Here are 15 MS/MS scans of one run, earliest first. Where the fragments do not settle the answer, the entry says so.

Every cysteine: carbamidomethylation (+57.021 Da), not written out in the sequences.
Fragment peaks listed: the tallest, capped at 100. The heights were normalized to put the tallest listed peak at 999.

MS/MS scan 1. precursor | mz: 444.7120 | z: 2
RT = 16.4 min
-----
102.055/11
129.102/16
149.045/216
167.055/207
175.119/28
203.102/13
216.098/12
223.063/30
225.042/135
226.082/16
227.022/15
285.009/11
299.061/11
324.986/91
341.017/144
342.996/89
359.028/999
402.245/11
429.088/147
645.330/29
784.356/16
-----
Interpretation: NENENLR, probable
PTMs: none | Precursor error: -0.3 ppm
Ions assigned:
102.055	imm. E
175.119	y1
216.098	a2
226.082	b2-H2O
402.245	y3
645.330	y5

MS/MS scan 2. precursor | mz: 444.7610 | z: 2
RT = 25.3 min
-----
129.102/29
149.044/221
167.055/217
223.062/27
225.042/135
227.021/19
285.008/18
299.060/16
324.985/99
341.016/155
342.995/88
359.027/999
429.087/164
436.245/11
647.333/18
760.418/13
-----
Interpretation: KIEETLR, likely
Ions assigned:
436.245	prec-NH3++
647.333	y5
760.418	y6

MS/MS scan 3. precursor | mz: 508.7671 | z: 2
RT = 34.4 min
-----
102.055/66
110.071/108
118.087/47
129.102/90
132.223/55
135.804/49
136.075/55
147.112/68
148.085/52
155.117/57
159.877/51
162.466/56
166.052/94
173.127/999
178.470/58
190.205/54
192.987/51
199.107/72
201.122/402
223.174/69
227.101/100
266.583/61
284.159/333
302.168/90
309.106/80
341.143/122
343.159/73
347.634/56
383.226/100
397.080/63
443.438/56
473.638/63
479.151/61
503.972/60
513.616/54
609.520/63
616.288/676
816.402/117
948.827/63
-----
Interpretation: SLTVPENEK, likely
Ions assigned:
102.055	imm. E
129.102	y1-H2O
147.112	y1
173.127	a2
199.107	int. PE-CO
201.122	b2
227.101	int. PE
284.159	b3-H2O
302.168	b3
341.143	int. PEN
383.226	b4-H2O
616.288	y5
816.402	y7

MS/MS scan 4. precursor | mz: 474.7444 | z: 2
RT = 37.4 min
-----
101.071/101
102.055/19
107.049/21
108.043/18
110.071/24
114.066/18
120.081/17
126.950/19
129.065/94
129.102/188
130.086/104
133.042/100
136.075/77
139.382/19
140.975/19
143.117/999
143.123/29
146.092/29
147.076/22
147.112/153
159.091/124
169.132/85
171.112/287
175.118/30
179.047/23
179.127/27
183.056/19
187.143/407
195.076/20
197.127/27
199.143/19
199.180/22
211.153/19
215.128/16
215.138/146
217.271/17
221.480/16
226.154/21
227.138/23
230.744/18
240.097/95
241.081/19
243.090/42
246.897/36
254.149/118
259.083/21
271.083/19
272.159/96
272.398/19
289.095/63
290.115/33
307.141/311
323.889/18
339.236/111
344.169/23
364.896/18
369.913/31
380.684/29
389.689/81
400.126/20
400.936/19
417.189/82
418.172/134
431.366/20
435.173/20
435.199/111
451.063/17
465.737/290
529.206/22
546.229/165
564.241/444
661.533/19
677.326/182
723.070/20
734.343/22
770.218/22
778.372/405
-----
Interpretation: GLTLEQCK, confident
PTMs: only the fixed ones | Precursor error: -0.4 ppm
Ions assigned:
101.071	imm. Q
102.055	imm. E
129.102	y1-H2O
130.086	y1-NH3
133.042	imm. C(cam)
143.117	a2
147.112	y1
171.112	b2
187.143	int. LT-CO
197.127	int. LT-H2O
215.138	int. LT
254.149	b3-H2O
272.159	b3
289.095	int. QC
290.115	y2-NH3
307.141	y2
380.684	y6-H2O++
389.689	y6++
417.189	y3-H2O
418.172	y3-NH3
435.199	y3
465.737	prec-H2O++
546.229	y4-H2O
564.241	y4
677.326	y5
778.372	y6

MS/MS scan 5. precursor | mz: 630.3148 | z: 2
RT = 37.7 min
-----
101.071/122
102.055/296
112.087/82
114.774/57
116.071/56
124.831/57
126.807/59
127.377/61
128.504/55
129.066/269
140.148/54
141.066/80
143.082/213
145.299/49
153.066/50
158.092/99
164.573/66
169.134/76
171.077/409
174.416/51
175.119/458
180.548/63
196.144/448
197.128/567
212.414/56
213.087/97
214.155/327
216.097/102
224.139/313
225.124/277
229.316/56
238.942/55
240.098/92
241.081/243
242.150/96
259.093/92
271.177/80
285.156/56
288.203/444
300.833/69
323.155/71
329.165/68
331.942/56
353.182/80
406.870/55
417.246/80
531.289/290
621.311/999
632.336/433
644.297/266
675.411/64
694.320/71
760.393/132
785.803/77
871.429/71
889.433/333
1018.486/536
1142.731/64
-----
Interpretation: QLEEQTNELR, confident
PTMs: none | Precursor error: -0.2 ppm
Ions assigned:
101.071	a1
102.055	imm. E
112.087	imm. R-NH3
158.092	y1-NH3
175.119	y1
214.155	a2
216.097	int. TN
224.139	b2-H2O
225.124	b2-NH3
241.081	int. EE-H2O
242.150	b2
259.093	int. EE
271.177	y2-NH3
288.203	y2
353.182	b3-H2O
417.246	y3
531.289	y4
621.311	prec-H2O++
632.336	y5
760.393	y6
871.429	y7-H2O
889.433	y7
1018.486	y8

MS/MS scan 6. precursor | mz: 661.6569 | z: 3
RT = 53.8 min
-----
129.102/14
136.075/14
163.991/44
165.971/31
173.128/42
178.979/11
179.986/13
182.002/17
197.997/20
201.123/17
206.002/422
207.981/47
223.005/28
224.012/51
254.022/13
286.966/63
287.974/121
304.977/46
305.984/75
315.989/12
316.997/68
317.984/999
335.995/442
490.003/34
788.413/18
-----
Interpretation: TVVTTYEEQGSPSEITNK, possible
Ions assigned:
129.102	y1-H2O
136.075	imm. Y
173.128	a2
201.123	b2
788.413	y7

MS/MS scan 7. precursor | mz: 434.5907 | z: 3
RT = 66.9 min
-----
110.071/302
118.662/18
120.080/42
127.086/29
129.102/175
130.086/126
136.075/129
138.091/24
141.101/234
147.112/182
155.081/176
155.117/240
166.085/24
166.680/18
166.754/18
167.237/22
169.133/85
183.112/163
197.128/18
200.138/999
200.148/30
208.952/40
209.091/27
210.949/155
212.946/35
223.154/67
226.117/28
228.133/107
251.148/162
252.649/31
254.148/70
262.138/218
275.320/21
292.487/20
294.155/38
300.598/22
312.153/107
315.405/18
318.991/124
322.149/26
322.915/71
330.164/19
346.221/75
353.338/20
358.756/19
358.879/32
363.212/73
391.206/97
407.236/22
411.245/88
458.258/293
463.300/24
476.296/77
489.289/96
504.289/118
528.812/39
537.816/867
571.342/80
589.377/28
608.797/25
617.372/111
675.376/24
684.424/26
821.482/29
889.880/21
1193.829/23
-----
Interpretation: NIPGVHLLPVDK, confident
PTMs: none | Precursor error: -0.0 ppm
Ions assigned:
110.071	imm. H
127.086	int. PG-CO
129.102	y1-H2O
130.086	y1-NH3
147.112	y1
155.081	int. PG
169.133	int. PV-CO
197.128	int. PV
200.138	a2
223.154	int. HL-CO
228.133	b2
251.148	int. HL
254.148	int. PGV
262.138	y2
294.155	int. GVH
312.153	int. PVD
358.879	y10+++
391.206	int. PGVH
407.236	int. GVHL
411.245	y7++
458.258	y4
463.300	int. VHLL
489.289	y9++
504.289	int. PGVHL
528.812	y10-H2O++
537.816	y10++
571.342	y5
617.372	int. PGVHLL
684.424	y6
821.482	y7

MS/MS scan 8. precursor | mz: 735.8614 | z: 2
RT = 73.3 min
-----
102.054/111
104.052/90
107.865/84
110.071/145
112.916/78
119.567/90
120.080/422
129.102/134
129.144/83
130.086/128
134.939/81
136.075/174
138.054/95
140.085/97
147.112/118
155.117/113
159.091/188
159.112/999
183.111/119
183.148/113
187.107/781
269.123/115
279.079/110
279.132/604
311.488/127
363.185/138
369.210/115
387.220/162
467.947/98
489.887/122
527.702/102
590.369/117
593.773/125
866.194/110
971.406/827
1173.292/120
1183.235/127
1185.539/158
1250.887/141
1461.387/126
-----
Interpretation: SVVTIGSFGMESEK, probable
PTMs: none | Precursor error: +0.7 ppm
Ions assigned:
102.054	imm. E
104.052	imm. M
120.080	imm. F
129.102	y1-H2O
130.086	y1-NH3
147.112	y1
159.112	a2
187.107	b2
363.185	y3
369.210	b4-H2O
387.220	b4
971.406	y9
1185.539	y11

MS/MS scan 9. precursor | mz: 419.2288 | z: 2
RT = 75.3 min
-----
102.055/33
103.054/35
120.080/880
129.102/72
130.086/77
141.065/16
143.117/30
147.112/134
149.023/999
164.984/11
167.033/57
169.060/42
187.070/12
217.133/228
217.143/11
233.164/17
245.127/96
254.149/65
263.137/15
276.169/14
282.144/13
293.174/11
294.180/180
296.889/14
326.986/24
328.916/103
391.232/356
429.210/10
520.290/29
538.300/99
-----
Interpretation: EGIFPFK, probable
PTMs: none | Precursor error: -0.2 ppm
Ions assigned:
102.055	a1
120.080	imm. F
129.102	y1-H2O
130.086	y1-NH3
147.112	y1
169.060	b2-H2O
187.070	b2
217.133	int. FP-CO
245.127	int. FP
276.169	y2-H2O
282.144	b3-H2O
294.180	y2
391.232	y3
429.210	b4-H2O
520.290	y4-H2O
538.300	y4

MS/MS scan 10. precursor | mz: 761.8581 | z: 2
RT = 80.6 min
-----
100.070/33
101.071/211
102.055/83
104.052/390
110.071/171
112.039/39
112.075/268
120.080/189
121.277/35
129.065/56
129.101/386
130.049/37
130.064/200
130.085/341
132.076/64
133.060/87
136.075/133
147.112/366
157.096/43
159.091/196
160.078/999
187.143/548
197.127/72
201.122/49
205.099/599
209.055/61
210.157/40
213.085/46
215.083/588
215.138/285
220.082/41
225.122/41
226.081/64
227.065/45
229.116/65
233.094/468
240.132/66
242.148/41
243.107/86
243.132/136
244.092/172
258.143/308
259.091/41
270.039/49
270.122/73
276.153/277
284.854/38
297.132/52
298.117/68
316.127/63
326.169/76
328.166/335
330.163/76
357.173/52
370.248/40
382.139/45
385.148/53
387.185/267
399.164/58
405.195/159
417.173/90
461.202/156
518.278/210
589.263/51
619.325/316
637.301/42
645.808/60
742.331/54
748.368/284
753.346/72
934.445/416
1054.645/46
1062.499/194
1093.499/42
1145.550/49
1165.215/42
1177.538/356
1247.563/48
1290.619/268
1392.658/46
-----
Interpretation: MTLDQWETLEEK, confident
PTMs: none | Precursor error: -0.3 ppm
Ions assigned:
101.071	imm. Q
102.055	imm. E
104.052	imm. M
129.101	y1-H2O
130.085	y1-NH3
147.112	y1
159.091	imm. W
187.143	int. TL-CO
197.127	int. TL-H2O
201.122	int. LD-CO
205.099	a2
215.083	b2-H2O
215.138	int. TL
225.122	int. LE-H2O
229.116	int. LD
233.094	b2
243.132	int. LE
244.092	int. DQ
258.143	y2-H2O
259.091	int. EE
276.153	y2
298.117	int. WE-H2O
316.127	int. WE
328.166	b3-H2O
330.163	int. TLD
357.173	int. LDQ
387.185	y3-H2O
399.164	int. WET-H2O
405.195	y3
417.173	int. WET
461.202	b4
518.278	y4
589.263	b5
619.325	y5
637.301	y10-NH3++
645.808	y10++
748.368	y6
753.346	prec-NH3++
934.445	y7
1062.499	y8
1177.538	y9
1247.563	b10
1290.619	y10

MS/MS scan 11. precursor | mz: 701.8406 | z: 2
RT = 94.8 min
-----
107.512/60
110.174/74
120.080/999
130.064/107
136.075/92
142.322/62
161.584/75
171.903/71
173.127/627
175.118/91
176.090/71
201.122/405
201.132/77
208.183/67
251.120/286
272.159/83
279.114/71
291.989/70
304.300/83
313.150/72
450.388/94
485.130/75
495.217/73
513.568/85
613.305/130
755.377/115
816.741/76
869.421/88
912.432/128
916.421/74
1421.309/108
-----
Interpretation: SLADFNAAFGSFR, probable
PTMs: none | Precursor error: -0.8 ppm
Ions assigned:
120.080	imm. F
173.127	a2
175.118	y1
201.122	b2
272.159	b3
613.305	y5
755.377	y7
869.421	y8

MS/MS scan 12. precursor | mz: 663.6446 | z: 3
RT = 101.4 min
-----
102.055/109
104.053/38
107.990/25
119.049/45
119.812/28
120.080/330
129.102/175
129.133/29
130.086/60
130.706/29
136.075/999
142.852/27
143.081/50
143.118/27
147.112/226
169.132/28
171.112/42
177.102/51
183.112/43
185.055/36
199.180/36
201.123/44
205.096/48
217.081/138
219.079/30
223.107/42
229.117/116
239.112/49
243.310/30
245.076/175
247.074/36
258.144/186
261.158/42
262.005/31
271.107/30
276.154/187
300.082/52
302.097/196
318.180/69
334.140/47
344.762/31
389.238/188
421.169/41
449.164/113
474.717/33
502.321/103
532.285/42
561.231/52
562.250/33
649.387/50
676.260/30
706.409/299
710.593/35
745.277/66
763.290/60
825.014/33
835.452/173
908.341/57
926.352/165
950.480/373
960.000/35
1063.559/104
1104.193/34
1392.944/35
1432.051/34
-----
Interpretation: LGGSMDDSYLDEGFLLEK, confident
PTMs: none | Precursor error: +1.8 ppm
Ions assigned:
102.055	imm. E
104.053	imm. M
120.080	imm. F
129.102	y1-H2O
130.086	y1-NH3
136.075	imm. Y
143.118	a2
147.112	y1
171.112	b2
177.102	int. GF-CO
201.123	int. LD-CO
205.096	int. GF
217.081	int. DE-CO
219.079	int. SM
229.117	int. LD
245.076	int. DE
247.074	int. MD
258.144	y2-H2O
261.158	int. FL
276.154	y2
302.097	int. DEG
318.180	int. GFL
334.140	int. EGF
389.238	y3
449.164	int. DEGF
502.321	y4
532.285	y9++
561.231	b6
649.387	y5
676.260	b7
706.409	y6
745.277	b8-H2O
763.290	b8
835.452	y7
908.341	b9-H2O
926.352	b9
950.480	y8
1063.559	y9

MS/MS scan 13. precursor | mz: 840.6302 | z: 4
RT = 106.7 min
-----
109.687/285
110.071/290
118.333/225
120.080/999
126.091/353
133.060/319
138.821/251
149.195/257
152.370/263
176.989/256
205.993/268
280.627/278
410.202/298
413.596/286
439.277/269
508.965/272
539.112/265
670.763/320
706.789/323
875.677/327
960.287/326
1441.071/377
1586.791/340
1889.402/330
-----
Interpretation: not identified

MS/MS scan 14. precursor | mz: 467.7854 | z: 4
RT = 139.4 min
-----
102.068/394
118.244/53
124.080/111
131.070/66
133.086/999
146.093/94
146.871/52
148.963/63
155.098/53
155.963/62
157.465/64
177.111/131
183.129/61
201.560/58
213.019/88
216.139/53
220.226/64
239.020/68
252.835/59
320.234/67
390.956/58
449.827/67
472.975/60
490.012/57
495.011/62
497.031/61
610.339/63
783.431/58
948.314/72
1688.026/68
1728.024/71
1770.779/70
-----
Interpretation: unknown

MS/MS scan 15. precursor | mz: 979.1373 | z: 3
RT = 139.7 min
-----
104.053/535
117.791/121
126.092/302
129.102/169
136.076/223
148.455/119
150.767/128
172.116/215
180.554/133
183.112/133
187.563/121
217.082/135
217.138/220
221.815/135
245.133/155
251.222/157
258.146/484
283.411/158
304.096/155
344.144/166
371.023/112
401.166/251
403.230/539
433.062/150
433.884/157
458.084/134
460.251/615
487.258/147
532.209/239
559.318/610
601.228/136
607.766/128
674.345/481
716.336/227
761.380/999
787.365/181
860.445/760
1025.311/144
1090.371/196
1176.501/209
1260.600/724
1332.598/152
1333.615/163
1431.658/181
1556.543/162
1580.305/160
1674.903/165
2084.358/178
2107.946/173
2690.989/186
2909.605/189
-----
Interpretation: AAIDDMGLTTDEVVMIGDDIVSDVGGAQK, probable
PTMs: none | Precursor error: +2.1 ppm
Ions assigned:
104.053	imm. M
129.102	y1-H2O
217.082	int. TD
217.138	int. MI-CO
245.133	int. MI
258.146	y2-NH3
304.096	int. DMG
344.144	int. IDD
401.166	int. IGDD
403.230	y4
460.251	y5
559.318	y6
674.345	y7
761.380	y8
787.365	b8
860.445	y9
1260.600	y13
1332.598	b13
1431.658	b14

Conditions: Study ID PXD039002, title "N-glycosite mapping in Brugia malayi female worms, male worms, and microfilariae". Organism of origin: Brugia malayi. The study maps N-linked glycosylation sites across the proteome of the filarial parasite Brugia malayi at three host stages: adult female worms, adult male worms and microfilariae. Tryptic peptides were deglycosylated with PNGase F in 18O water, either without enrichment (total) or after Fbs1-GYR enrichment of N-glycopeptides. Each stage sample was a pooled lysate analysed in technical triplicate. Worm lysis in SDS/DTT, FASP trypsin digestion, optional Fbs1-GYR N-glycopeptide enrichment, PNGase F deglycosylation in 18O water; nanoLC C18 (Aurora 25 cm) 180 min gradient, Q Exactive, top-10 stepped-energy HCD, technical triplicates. Sample conditions: material: whole worms; time: adult female; treatment: PNGase F deglycosylation in 18O water; extract: total tryptic peptides (no enrichment). Protein digestion was performed with trypsin. MS2 spectra: HCD, acquired on Q Exactive.